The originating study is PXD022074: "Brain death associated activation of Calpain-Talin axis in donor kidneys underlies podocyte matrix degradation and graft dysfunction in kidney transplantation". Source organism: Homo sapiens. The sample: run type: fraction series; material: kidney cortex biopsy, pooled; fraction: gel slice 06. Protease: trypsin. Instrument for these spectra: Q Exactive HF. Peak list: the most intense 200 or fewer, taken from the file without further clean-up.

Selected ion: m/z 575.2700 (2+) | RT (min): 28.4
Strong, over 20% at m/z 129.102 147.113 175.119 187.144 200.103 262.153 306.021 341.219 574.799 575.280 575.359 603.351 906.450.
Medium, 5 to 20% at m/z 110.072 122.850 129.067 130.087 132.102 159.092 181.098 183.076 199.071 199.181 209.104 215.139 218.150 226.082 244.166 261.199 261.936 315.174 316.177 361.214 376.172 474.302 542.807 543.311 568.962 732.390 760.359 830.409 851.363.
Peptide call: ENSSEELVSR, 90%
Chemical formula: C45H76N14O21 | Observed mass: 1148.525 Da
Assignments:
  175.119 y1
  226.082 b2-H2O
  262.153 y2
  361.214 y3
  474.302 y4
  603.351 y5
  732.390 y6
  906.450 y8